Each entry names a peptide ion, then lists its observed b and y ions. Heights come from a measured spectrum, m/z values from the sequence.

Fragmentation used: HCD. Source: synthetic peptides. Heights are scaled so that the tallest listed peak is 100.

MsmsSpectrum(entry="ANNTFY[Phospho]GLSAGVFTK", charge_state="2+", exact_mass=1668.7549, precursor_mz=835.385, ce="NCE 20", msms={
    1122.523: (100, "y10+"),
    742.845: (89, "y13++"),
    395.229: (84, "y3+"),
    1269.592: (82, "y11+"),
    879.493: (75, "y9+"),
    709.388: (71, "y7+"),
    551.319: (45, "y5+"),
    401.178: (43, "b4+"),
    1370.639: (40, "y12+"),
    622.356: (34, "y6+"),
    791.276: (29, "b6+"),
    548.246: (28, "b5+"),
    961.382: (27, "b8+"),
    1275.541: (27, "b12+"),
    248.160: (25, "y2+"),
    300.130: (17, "b3+"),
    799.866: (17, "y14++"),
    147.113: (14, "y1+"),
    1048.414: (14, "b9+"),
    685.823: (13, "y12++"),
    822.472: (12, "y8+"),
    1422.609: (12, "b13+"),
    186.087: (11, "b2+"),
    1119.451: (9, "b10+"),
    494.297: (5, "y4+"),
    635.299: (4, "y11++"),
    1484.682: (3, "y13+")
})

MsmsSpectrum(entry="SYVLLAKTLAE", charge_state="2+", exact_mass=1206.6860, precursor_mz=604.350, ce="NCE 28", msms={
    251.103: (100, "b2+"),
    350.171: (80, "b3+"),
    632.361: (59, "y6+"),
    745.445: (59, "y7+"),
    858.529: (53, "y8+"),
    463.255: (28, "b4+"),
    219.098: (27, "y2+"),
    148.060: (26, "y1+"),
    561.324: (22, "y5+"),
    957.598: (21, "y9+"),
    576.339: (9, "b5+"),
    876.519: (7, "b8+"),
    989.603: (6, "b9+"),
    647.376: (5, "b6+"),
    1060.640: (5, "b10+"),
    429.768: (3, "y8++"),
    433.229: (3, "y4+"),
    479.303: (2, "y9++"),
    373.226: (1, "y7++"),
    438.763: (1, "b8++"),
    775.471: (1, "b7+")
})

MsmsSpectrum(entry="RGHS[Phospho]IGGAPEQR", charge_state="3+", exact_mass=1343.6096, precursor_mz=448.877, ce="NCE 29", msms={
    529.273: (100, "y4+"),
    714.353: (73, "y7+"),
    265.140: (56, "y4++"),
    657.331: (26, "y6+"),
    303.178: (25, "y2+"),
    373.161: (23, "b7++"),
    351.189: (14, "b3+"),
    432.220: (14, "y3+"),
    600.310: (11, "y5+"),
    344.650: (10, "b6++"),
    175.119: (9, "y1+"),
    259.597: (9, "b4++"),
    816.351: (7, "b8+"),
    408.679: (6, "b8++"),
    176.098: (5, "b3++"),
    518.187: (4, "b4+"),
    827.437: (4, "y8+"),
    300.659: (3, "y5++")
})

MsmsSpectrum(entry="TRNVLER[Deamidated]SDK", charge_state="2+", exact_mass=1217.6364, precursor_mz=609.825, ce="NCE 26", msms={
    349.172: (100, "y3+"),
    713.394: (39, "b6+"),
    1072.538: (35, "b9+"),
    584.352: (21, "b5+"),
    506.257: (19, "y4+"),
    262.140: (18, "y2+"),
    870.479: (13, "b7+"),
    957.511: (10, "b8+"),
    471.267: (8, "b4+"),
    748.384: (7, "y6+"),
    635.299: (6, "y5+"),
    258.156: (4, "b2+"),
    435.743: (3, "b7++"),
    961.495: (3, "y8+")
})

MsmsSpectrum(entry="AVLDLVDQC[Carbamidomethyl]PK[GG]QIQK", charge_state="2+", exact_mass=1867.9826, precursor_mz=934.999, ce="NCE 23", msms={
    1258.621: (100, "y9+"),
    855.505: (68, "y6+"),
    1015.535: (48, "y7+"),
    1357.689: (47, "y10+"),
    512.308: (40, "b5+"),
    611.376: (39, "b6+"),
    849.946: (39, "y13++"),
    1143.594: (35, "y8+"),
    399.224: (29, "b4+"),
    793.404: (26, "y12++"),
    1014.492: (23, "b9+"),
    735.890: (19, "y11++"),
    275.171: (18, "y2+"),
    388.255: (16, "y3+"),
    854.462: (15, "b8+"),
    861.946: (13, "b14++"),
    1353.683: (12, "b11+"),
    516.314: (11, "y4+"),
    171.113: (10, "b2+")
})

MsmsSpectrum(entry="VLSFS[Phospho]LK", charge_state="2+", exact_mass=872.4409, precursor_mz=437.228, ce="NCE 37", msms={
    260.197: (100, "y2+"),
    147.113: (67, "y1+"),
    213.160: (39, "b2+"),
    661.296: (18, "y5+"),
    427.195: (7, "y3+"),
    774.380: (5, "y6+")
})

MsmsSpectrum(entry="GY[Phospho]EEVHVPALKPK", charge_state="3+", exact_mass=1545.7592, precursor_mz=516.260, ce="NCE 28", msms={
    653.434: (100, "y6+"),
    398.139: (88, "b6++"),
    795.271: (37, "b6+"),
    327.221: (33, "y6++"),
    623.861: (15, "y11++"),
    244.166: (13, "y2+"),
    301.058: (13, "b2+"),
    447.673: (12, "b7++"),
    559.144: (10, "b4+"),
    658.212: (10, "b5+"),
    894.339: (10, "b7+"),
    752.503: (9, "y7+"),
    559.340: (8, "y10++"),
    147.113: (7, "y1+"),
    430.101: (6, "b3+"),
    556.382: (6, "y5+"),
    485.345: (3, "y4+"),
    494.819: (3, "y9++"),
    376.755: (2, "y7++"),
    445.285: (2, "y8++"),
    745.376: (2, "y12++"),
    1175.513: (2, "b10+"),
    372.261: (1, "y3+")
})

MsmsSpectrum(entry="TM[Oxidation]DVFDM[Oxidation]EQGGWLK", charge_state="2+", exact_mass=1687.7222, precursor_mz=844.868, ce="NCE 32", msms={
    364.117: (100, "b3+"),
    249.090: (53, "b2+"),
    1226.551: (50, "y10+"),
    560.319: (33, "y5+"),
    1079.483: (33, "y9+"),
    463.186: (27, "b4+"),
    1440.646: (22, "y12+"),
    817.420: (18, "y7+"),
    964.456: (18, "y8+"),
    688.378: (17, "y6+"),
    147.113: (15, "y1+"),
    260.197: (15, "y2+"),
    503.298: (12, "y4+"),
    1325.620: (11, "y11+"),
    446.276: (8, "y3+"),
    725.281: (4, "b6+"),
    610.254: (3, "b5+")
})

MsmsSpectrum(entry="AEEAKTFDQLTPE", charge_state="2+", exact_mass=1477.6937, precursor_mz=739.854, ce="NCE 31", msms={
    245.113: (100, "y2+"),
    1234.595: (10, "b11+"),
    346.161: (8, "y3+"),
    201.087: (6, "b2+"),
    1020.463: (5, "b9+"),
    617.801: (4, "b11++"),
    330.130: (3, "b3+"),
    401.167: (3, "b4+"),
    630.309: (3, "b6+"),
    892.405: (3, "b8+"),
    1078.542: (3, "y9+"),
    1133.547: (3, "b10+"),
    510.735: (2, "b9++"),
    148.060: (1, "y1+"),
    529.262: (1, "b5+")
})